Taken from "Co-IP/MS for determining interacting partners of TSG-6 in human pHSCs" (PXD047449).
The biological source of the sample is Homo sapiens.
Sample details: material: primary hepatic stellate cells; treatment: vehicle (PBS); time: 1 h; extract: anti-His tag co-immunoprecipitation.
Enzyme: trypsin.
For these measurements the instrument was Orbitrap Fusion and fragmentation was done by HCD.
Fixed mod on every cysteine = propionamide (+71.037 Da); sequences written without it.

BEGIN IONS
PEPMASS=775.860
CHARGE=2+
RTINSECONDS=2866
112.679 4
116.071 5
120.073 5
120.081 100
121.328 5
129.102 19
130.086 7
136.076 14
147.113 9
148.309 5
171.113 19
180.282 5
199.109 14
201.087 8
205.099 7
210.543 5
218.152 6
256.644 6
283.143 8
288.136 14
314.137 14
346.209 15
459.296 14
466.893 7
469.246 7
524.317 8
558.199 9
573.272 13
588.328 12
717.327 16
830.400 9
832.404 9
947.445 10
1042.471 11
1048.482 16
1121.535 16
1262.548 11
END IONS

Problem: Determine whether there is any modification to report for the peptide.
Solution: Yes. Reportable: cyclisation to pyroglutamate on the N-terminus.

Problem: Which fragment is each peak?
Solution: 147.11 is y1+, 218.15 is y2+, 346.21 is y4+, 459.30 is y5+, 588.33 is y6+, 832.40 is y8+, 947.45 is y9+, 1048.48 is y10+, 573.27 is y11++, 129.10 is y1-H2O+, 130.09 is y1-NH3+, 171.11 is internal IG, 199.11 is internal PT, 314.14 is internal PTD, 120.08 is F immonium

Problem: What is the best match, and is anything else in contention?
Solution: (-17.03)-QFFPTDEDEIGAAK [secure]